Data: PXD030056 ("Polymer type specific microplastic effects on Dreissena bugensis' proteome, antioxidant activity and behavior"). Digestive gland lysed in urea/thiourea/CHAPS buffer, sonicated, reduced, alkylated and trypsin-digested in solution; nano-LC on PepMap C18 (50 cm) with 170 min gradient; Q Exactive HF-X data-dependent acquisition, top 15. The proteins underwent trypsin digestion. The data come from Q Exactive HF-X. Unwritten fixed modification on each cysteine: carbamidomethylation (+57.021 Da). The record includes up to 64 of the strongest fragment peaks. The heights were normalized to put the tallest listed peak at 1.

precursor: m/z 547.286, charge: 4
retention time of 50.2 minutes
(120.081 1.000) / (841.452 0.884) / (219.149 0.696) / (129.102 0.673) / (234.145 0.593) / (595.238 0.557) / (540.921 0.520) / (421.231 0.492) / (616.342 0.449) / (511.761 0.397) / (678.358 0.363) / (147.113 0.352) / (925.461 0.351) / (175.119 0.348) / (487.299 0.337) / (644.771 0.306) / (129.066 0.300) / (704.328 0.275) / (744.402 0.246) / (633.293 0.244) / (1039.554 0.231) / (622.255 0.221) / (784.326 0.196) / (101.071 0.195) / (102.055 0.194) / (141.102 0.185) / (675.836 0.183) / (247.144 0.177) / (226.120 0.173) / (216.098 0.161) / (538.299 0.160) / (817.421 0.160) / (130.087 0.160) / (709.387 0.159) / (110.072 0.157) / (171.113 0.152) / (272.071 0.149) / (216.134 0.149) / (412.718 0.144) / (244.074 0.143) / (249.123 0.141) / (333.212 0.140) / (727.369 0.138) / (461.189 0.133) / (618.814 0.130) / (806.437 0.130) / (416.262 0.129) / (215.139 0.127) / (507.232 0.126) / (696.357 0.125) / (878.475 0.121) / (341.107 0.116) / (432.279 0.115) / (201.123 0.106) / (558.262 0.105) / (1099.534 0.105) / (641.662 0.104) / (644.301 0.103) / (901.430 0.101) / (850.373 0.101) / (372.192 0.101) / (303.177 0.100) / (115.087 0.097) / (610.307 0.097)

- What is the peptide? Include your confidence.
  #1 VFGSGQKGEKEPTPQEAIQR - 99%

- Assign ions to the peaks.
  101.071: Imm-Q, 102.055: Imm-E, 120.081: Imm-F, 175.119: y1+, 219.149: a2+, 226.120: int(PQ), 247.144: b2+, 303.177: y2+, 372.192: b8-H2O++, 412.718: y7-NH3++, 416.262: y3+, 421.231: y7++, 487.299: y4+, 558.262: b6-H2O+, 616.342: y5+, 696.357: y19+++, 727.369: y6-NH3+, 744.402: y6+, 841.452: y7+, 1039.554: y9+

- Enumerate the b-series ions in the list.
  b2.

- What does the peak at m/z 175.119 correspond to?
  The ion y1+ gives the peak at m/z 175.119; it corresponds to the last residue (R), charge 1+.

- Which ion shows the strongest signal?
  Peak m/z 120.081 -> Imm-F: the immonium ion of phenylalanine.

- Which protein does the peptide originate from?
  Uncharacterized protein (DPMN_174094, A0A9D4E2U0, Dreissena polymorpha), residues 11 to 30.